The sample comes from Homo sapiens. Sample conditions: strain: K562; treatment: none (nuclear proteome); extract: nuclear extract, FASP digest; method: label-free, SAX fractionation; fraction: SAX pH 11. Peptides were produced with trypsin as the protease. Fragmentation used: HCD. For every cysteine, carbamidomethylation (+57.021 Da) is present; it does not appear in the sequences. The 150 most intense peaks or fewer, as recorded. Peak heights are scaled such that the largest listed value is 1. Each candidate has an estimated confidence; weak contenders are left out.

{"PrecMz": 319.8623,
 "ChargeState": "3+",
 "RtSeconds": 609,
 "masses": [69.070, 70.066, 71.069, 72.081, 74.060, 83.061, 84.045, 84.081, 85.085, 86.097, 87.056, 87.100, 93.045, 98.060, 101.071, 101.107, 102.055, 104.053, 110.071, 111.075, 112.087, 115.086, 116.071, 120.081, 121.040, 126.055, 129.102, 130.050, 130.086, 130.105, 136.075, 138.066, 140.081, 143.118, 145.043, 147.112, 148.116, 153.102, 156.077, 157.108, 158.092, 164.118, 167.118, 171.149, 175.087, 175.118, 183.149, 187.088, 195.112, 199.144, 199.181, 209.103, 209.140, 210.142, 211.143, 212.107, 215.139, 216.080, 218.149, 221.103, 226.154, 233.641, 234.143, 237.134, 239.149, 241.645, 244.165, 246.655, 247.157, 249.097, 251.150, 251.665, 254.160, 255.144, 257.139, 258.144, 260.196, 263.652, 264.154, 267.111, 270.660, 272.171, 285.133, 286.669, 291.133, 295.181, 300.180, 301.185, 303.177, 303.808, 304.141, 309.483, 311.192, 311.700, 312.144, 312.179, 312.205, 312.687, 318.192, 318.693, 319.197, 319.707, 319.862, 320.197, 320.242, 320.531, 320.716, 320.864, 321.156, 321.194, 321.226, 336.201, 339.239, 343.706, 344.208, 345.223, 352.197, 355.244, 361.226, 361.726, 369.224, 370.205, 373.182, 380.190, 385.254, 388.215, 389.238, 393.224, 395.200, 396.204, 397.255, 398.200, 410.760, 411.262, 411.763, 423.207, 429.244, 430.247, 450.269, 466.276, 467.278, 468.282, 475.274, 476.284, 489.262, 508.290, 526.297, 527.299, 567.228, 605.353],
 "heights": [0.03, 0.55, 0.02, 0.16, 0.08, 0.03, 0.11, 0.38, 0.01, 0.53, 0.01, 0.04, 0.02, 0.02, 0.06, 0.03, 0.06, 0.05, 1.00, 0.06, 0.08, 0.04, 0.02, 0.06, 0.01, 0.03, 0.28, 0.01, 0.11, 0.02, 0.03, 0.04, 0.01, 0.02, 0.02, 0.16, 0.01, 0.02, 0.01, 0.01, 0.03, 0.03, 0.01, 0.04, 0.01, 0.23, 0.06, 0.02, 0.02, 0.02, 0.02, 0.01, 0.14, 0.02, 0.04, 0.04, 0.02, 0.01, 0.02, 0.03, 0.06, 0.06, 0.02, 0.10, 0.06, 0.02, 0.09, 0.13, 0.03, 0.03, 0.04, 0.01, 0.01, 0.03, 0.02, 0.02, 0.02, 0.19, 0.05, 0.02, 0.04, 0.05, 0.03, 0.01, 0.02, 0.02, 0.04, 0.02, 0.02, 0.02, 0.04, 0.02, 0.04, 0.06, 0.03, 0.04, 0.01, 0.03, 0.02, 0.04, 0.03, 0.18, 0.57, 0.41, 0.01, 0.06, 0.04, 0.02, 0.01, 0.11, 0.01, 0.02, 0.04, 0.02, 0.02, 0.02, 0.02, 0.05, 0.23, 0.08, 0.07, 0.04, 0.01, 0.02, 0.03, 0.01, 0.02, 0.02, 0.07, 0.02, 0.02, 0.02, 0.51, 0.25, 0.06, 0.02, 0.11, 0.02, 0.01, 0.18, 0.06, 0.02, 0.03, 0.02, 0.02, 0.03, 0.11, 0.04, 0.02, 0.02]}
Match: HVVRPPPR
Probability: 99%
Monoisotopic mass: 956.5668 Da
Share of listed intensity explained: 53%
From protein: F-box/LRR-repeat protein 19 (FBXL19, Q6PCT2)
Protein's organism: Homo sapiens
Order taken from the database: none
Ion assignments:
mz,ion
70.066,Imm-P
71.069,Imm-P isotope
72.081,Imm-V
110.071,Imm-H
111.075,Imm-H isotope
112.087,Imm-R-NH3
157.108,y1-H2O
158.092,y1-NH3
167.118,internal-PP-CO
171.149,internal-VV-CO
175.118,y1
195.112,internal-PP
199.144,internal-VV
209.140,a2
210.142,a2 isotope
233.641,y4(2+)
234.143,y4(2+) isotope
237.134,b2
246.655,b4(2+)
247.157,b4(2+) isotope
254.160,y2-H2O
255.144,y2-NH3
272.171,y2
286.669,b5-NH3(2+)
295.181,b5(2+)
303.177,y5-NH3(2+)
318.192,b3-H2O
319.862,parent(3+)
320.197,parent(3+) isotope
320.531,parent(3+) 2nd isotope
320.864,parent(3+) 3rd isotope
336.201,b3
343.706,b6(2+)
344.208,b6(2+) isotope
352.197,y3-NH3
355.244,internal-VVR
361.226,y6(2+)
361.726,y6(2+) isotope
369.224,y3
410.760,y7(2+)
411.262,y7(2+) isotope
411.763,y7(2+) 2nd isotope
466.276,y4
467.278,y4 isotope
468.282,y4 2nd isotope
475.274,b4-NH3
605.353,y5-NH3